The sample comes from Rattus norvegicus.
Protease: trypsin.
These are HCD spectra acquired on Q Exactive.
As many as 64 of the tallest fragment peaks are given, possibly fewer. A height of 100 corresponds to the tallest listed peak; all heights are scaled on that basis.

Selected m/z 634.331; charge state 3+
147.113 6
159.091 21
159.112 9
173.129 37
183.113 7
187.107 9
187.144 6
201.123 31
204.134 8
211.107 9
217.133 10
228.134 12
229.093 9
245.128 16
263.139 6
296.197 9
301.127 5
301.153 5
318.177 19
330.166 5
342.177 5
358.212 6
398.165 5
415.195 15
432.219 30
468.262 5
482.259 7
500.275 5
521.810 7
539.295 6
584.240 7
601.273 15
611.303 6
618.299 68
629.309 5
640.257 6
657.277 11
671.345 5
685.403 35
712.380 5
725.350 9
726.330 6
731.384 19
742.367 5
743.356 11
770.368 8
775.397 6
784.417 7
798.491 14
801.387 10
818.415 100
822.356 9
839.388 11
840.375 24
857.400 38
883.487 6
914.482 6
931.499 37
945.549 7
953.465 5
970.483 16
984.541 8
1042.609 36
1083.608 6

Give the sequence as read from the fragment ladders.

The precursor ion at m/z 634.331 carries charge 3+, so its neutral mass is 1899.971 Da.

For the y series, read from the C-terminus and start from water plus a proton (19.018):
y1 147.113: +128.095 = K
y2 204.134: +57.021 = G
y3 318.177: +114.043 = N
y4 432.219: +114.042 = N
y5 618.299: +186.080 = W
y6 731.384: +113.085 = L/I
y7 818.415: +87.031 = S
y8 931.499: +113.084 = L/I
Gap from the last y ion to MH+: 969.48 = a stretch that the mass alone does not identify

b fragments, read from the N-terminus, starting with one proton (1.007):
b2 201.123: +200.116 = possibly L/I + S, or T + V (order not shown)
b 500.275: +299.152 = possibly L/I + W (order not shown)
b 629.309: +129.034 = E
b 743.356: +114.047 = N
b 857.400: +114.044 = N
b 970.483: +113.083 = L/I

Result: {200.116}{299.152}ENNLLSLWNNGK, incomplete where a mass is shown. Leu and Ile weigh the same, so both are written L.

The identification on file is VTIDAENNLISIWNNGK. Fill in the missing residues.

Gap 200.116 -> VT (200.116)
Gap 299.152 -> IDA (299.148)
Its calculated mass is 1899.969 Da, and the precursor gives 1899.971.

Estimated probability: 99%
Assignments:
y7	818.415
y5	618.299
b8	857.400
a2	173.129
y8	931.499
b2	201.123
y4	432.219
b8-NH3	840.375
immonium W	159.091
y3	318.177
y6	731.384
b9	970.483
y5-NH3	601.273
y4-NH3	415.195
internal NL	228.134
b8-H2O	839.388
b7	743.356
y7-NH3	801.387
b7-H2O	725.350
y2-NH3	187.107
b3-H2O	296.197
internal NN	229.093
y2	204.134
b2-H2O	183.113
b5-H2O	482.259
b7-NH3	726.330
b6-H2O	611.303
y1	147.113
internal WN	301.127
y3-NH3	301.153
b9-NH3	953.465
internal NNL	342.177
b6	629.309
internal TID	330.166
b5	500.275